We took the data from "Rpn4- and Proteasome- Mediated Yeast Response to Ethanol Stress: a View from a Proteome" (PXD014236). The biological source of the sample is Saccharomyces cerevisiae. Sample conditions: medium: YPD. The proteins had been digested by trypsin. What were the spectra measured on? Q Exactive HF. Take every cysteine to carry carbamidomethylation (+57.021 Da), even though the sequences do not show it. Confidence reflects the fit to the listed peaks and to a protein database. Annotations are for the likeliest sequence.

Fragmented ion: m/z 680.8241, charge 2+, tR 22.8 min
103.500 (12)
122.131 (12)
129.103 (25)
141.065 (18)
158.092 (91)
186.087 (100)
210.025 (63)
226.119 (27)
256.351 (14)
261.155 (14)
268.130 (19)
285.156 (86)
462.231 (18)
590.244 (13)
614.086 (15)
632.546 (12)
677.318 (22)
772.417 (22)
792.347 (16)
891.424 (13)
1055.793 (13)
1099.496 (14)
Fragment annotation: 129.103: y1-H2O; 158.092: a2; 186.087: b2; 261.155: y2; 268.130: b3-NH3; 285.156: b3; 462.231: y4; 677.318: y6; 792.347: y7; 891.424: y8
Hits: {"NAVANVDSQSNNK": 0.99}
Modifications: none
Calculated monoisotopic mass: 1359.6379 Da
Bonds covered: 7 of 12
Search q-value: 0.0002
From protein: ARS-binding factor 1 (ABF1, P14164)
Residues: 249-261
Specificity: one end was not made by the enzyme